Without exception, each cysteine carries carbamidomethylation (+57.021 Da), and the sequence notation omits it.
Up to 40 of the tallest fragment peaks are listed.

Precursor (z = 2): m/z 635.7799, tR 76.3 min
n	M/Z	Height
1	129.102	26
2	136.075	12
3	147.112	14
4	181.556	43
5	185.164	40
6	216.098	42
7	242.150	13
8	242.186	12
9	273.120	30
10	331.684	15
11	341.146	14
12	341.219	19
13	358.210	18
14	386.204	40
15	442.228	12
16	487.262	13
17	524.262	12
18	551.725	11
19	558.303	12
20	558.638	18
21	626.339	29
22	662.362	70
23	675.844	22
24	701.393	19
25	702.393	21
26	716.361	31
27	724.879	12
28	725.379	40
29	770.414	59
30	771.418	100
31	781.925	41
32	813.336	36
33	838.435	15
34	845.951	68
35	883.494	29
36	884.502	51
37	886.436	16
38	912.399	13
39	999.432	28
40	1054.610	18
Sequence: GDVSVCEWYR (prob. 0.85); or something else (prob. 0.15)
Modifications: only the fixed ones
Elemental formula: C55H79N15O18S
Matched intensity: 10%
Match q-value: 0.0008
Stretches of unproven order: G1-V3, C6-E7, W8-R10
Labelled peaks:
524.262: y(3)
813.336: y(5)
912.399: y(6)
999.432: y(7)
341.146: b(4)-H2O
136.075: immonium Y

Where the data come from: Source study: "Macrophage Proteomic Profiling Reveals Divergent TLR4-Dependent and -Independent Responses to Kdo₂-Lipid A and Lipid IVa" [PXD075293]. The biological material was derived from Mus musculus. Conditions of this sample: strain: immortalized bone-marrow-derived macrophages (iBMDM); material: cells; genotype: wild type; treatment: Pam3CSK4 priming then transfected Kdo2-lipid A (double stimulation); time: 6 h priming then 24 h transfection. Protein cleavage by trypsin. Which instrument and fragmentation? LTQ Orbitrap Elite and HCD.